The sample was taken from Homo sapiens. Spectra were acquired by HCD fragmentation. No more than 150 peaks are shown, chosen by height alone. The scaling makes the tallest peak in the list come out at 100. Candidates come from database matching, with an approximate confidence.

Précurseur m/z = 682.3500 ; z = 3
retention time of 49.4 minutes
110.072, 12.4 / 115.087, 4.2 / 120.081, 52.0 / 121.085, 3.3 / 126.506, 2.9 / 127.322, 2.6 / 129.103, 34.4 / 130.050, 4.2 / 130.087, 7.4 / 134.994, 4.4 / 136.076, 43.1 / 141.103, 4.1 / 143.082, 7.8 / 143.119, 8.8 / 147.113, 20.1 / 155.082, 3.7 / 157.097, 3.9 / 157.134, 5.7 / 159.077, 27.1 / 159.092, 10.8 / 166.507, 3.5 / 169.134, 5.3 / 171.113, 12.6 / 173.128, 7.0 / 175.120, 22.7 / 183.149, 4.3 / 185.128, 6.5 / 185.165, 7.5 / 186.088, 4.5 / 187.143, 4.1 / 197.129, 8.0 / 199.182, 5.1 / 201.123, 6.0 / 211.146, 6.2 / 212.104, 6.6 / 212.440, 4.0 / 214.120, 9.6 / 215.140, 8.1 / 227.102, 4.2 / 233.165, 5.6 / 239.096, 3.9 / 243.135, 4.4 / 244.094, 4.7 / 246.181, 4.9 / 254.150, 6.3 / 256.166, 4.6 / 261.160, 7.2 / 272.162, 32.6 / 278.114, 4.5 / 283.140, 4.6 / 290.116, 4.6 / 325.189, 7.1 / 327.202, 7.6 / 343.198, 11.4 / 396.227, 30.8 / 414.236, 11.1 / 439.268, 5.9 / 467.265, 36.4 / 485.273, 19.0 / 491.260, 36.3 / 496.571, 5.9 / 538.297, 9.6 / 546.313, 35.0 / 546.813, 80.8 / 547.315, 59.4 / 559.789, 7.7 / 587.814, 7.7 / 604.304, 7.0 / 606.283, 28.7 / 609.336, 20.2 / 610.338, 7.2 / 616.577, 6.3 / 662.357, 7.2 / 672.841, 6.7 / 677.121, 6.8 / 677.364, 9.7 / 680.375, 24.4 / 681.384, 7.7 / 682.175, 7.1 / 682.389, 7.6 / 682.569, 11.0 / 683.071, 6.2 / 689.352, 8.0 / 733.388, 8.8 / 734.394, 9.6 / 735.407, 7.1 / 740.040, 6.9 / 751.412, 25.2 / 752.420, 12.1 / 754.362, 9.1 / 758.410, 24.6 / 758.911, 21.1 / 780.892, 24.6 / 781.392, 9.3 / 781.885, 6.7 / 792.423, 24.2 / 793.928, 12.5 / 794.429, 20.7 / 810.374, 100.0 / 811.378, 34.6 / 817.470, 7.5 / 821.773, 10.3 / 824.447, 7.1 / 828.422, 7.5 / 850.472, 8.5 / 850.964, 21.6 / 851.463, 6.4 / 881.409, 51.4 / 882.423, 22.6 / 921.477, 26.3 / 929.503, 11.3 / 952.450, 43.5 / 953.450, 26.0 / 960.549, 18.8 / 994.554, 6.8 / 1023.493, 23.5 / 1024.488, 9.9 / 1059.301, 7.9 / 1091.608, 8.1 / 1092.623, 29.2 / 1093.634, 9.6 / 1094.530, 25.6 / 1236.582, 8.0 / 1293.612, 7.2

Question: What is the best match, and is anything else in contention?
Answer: SALAAAPGIGAAAAAAGFDSASAR (high)

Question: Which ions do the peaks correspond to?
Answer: 120.08: immonium F, 121.09: immonium F+i, 159.08: b2, 175.12: y1, 214.12: AAA internal, 254.15: b3-H2O, 256.17: ALA internal, 272.16: b3, 325.19: b4-H2O, 327.20: ALAA internal, 343.20: b4, 396.23: b5-H2O, 414.24: b5, 467.27: b6-H2O, 485.27: b6, 491.26: y5, 606.28: y6, 780.89: y18²⁺, 781.39: y18²⁺+i, 810.37: y8, 811.38: y8+i, 881.41: y9, 952.45: y10, 953.45: y10+i, 1023.49: y11, 1024.49: y11+i, 1094.53: y12, 1236.58: y14, 1293.61: y15

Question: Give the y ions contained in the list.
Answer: y1, y5, y6, y8, y9, y10, y11, y12, y14, y15 and y18.